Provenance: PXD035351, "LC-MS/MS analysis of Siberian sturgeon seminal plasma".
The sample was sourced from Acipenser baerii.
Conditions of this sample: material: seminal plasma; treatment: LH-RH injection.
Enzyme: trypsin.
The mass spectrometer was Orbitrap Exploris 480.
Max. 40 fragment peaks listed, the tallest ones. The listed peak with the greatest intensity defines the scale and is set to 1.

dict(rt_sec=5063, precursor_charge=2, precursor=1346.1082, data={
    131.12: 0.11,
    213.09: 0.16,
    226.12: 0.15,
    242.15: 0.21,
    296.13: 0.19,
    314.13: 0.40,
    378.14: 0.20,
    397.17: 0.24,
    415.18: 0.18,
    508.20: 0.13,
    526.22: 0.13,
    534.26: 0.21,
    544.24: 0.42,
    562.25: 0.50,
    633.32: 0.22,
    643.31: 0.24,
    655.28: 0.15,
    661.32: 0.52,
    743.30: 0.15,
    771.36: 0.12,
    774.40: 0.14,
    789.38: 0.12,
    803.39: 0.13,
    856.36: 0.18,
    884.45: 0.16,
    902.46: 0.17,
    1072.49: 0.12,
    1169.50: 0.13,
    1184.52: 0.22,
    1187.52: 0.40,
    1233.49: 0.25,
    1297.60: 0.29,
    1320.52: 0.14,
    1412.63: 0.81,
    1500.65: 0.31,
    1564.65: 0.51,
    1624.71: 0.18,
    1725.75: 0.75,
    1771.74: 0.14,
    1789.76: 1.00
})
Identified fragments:
m/z 378.14: y3 +P(ox)DM
m/z 743.30: y6 +HLD
m/z 1233.49: y10
m/z 1320.52: y11 +S
m/z 1564.65: y13 +PF
m/z 1789.76: y15 +PQ
m/z 242.15: b2 +IQ
m/z 803.39: b7
m/z 902.46: b8 +V
m/z 1771.74: y15-H2O
m/z 884.45: b8-H2O
m/z 314.13: int. PDT
m/z 415.18: int. PDTT
m/z 544.24: int. PFSPD
m/z 562.25: int. PDTTF
m/z 661.32: int. PDTTFV
Top hit: IQPDTTFVPQPFSPDMFHLDP(ox)DM
Confidence: likely, 70%
Other possibilities: IQPDTTFVPQPFSPDMFHLDPDM(ox) - unlikely, 20%